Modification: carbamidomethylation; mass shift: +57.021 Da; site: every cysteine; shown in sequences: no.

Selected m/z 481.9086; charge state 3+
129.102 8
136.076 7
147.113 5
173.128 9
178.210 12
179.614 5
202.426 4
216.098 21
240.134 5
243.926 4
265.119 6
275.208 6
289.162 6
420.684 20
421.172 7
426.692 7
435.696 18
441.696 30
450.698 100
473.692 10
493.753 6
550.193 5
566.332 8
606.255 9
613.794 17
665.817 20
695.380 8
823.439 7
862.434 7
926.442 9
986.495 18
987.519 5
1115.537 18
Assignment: LSQEYQEYQKK
Posterior probability: 99%
Mods: none
Theoretical neutral mass: 1442.7042 Da
Precursor error: -0.1 ppm
Explained intensity: 34%
Cleavages seen: 8 of 10
Measured neutral mass: 1442.704 Da
Interpreted peaks: y1 147.113 | y2 275.208 | y4 566.332 | y5 695.380 | y6 823.439 | y7 986.495 | y7^2 493.753 | y8 1115.537 | y10^2 665.817 | y1-18 129.102 | y9-17^2 613.794 | a2 173.128 | internal QEY 421.172 | imm Y 136.076

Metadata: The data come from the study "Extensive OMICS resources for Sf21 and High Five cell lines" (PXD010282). The study's record names Spodoptera frugiperda and Trichoplusia ni. The sample: strain: High Five; material: cells; extract: tryptic peptides, high pH reversed-phase prefractionated; method: MaxQuant Andromeda peak list, HCD FTMS. Proteolysis was carried out with trypsin. The peak lists were processed by MaxQuant, which moves fragments of known charge to their 1+ m/z.